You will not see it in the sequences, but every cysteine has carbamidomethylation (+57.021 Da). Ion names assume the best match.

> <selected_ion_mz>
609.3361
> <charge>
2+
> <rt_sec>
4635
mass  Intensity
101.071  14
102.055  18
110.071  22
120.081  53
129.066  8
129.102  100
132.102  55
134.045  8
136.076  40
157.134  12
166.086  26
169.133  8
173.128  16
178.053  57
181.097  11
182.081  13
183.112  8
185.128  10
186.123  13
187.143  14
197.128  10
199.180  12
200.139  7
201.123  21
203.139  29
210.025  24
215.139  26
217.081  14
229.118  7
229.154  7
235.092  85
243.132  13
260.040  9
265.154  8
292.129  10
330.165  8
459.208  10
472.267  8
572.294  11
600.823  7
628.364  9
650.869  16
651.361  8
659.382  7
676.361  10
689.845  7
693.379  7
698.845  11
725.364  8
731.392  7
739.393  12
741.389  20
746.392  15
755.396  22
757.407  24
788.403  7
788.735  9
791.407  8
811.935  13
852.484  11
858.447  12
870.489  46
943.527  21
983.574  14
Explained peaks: 134.045 y1 +D, 235.092 y2 +T, 186.123 b2 +GK, 628.364 b6, 757.407 b7 +E, 870.489 b8 +I, 983.574 b9 +I, 217.081 y2-18, 330.165 y3-18, 572.294 y5-18, 739.393 b7-18, 852.484 b8-18, 600.823 p-17^2, 459.208 internal DTIE, 102.055 imm(E)
Interpretation: GKIDTIEIITD
Confidence in the match: almost certain
Other candidates: none close
Calculated monoisotopic mass: 1216.6551 Da
Share of listed intensity explained: 25%
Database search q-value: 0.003
Measured neutral mass: 1216.658 Da
Termini: one end was not made by the enzyme

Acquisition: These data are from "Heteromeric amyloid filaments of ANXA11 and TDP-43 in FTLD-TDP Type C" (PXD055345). Species of origin: Homo sapiens. Protease for the digest: chymotrypsin. Run on Q Exactive Plus, fragmented with HCD.